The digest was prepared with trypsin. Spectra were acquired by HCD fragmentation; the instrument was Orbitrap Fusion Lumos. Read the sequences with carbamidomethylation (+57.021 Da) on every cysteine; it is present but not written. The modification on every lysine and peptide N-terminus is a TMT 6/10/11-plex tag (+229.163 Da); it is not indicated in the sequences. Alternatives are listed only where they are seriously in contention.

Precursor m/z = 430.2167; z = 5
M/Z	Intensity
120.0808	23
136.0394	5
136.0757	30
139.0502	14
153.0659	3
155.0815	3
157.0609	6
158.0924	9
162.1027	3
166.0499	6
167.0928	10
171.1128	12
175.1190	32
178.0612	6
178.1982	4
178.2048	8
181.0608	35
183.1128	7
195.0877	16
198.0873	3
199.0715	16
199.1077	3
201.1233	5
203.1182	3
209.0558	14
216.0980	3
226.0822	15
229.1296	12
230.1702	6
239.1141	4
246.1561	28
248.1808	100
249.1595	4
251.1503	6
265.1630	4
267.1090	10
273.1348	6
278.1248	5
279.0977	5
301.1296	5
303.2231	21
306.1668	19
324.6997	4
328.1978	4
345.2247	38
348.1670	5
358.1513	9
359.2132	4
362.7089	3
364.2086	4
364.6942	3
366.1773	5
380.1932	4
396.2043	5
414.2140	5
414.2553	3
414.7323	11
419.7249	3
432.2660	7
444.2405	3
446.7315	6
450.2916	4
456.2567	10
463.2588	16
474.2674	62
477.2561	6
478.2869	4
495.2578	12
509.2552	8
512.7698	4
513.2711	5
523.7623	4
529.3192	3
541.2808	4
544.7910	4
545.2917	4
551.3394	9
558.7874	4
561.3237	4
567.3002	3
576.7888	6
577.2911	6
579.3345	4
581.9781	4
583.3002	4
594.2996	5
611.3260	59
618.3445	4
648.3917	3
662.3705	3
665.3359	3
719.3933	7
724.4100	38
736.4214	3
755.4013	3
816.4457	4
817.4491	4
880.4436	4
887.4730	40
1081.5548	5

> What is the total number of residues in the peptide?
Its length is 16 residues.

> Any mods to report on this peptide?
Yes, the peptide bears oxidation on M7.

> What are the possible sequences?
ENPTTFM(+15.99)GHYLHEVAR
Certainty: 99%
Not ruled out: n/a

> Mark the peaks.
  474.2674 y4
  611.3260 y5
  887.4730 y7
  345.2247 y3
  724.4100 y6
  175.1190 y1
  136.0757 imm(Y)
  246.1561 y2
  120.0808 imm(F)
  306.1668 y5^2
  195.0877 internal GH
  171.1128 internal VA
  229.1296 y2-17
  456.2567 y4-18
  167.0928 internal GH-28
  267.1090 internal HE
  158.0924 y1-17
  358.1513 internal GHY
  251.1503 internal LH
  273.1348 internal HY-28
  230.1702 cleaved tag
  594.2996 y5-17
  301.1296 internal HY
  414.2140 internal HYL
  1081.5548 y9
  366.1773 internal HEV
  348.1670 internal HEV-18
  359.2132 b1
  541.2808 y9^2
  380.1932 internal LHE
  512.7698 y8^2
  239.1141 internal HE-28
  328.1978 y3-17
  444.2405 y7^2
  199.1077 internal PT
  362.7089 y6^2

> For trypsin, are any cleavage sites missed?
No missed sites.